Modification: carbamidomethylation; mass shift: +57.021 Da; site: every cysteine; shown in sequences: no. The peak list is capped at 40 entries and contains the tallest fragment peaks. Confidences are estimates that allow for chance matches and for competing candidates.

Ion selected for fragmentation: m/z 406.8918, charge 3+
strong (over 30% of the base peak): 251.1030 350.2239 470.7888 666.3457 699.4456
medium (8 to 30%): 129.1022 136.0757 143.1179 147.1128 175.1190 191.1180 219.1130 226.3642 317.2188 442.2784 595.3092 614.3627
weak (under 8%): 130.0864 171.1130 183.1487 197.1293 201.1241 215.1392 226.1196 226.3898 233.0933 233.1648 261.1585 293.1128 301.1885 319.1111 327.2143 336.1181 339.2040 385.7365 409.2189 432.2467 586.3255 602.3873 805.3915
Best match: DYGLRPSALAR 0.99
Modifications: none; Molecular formula: C53H87N17O16; Precursor error: +1.6 ppm; Intensity explained: 39%; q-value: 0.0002; Source protein: Transmembrane protein 238 (TMEM238, C9JI98); Protein positions: 104-114; Neutral mass: 1217.654 Da; Residues the ladder does not order: D1-Y2, P6-A10
Annotated peaks: y9(2+) 470.7888 | a2 251.1030 | imm(Y) 136.0757 | y1 175.1190 | y6 614.3627 | y8(2+) 442.2784 | b3 336.1181 | y7(2+) 385.7365 | int GLR 327.2143
Apparently also in the isolation window: FAYDGLK (2+, m/z 407.21): y1 147.1128 | b2 219.1130 | y3 317.2188 | y4 432.2467 | y5 595.3092 | y6 666.3457

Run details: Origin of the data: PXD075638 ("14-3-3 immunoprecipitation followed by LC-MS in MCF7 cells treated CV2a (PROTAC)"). Derived from Homo sapiens. Protease: trypsin. Mass spectrometer Orbitrap Exploris 480, fragmentation HCD.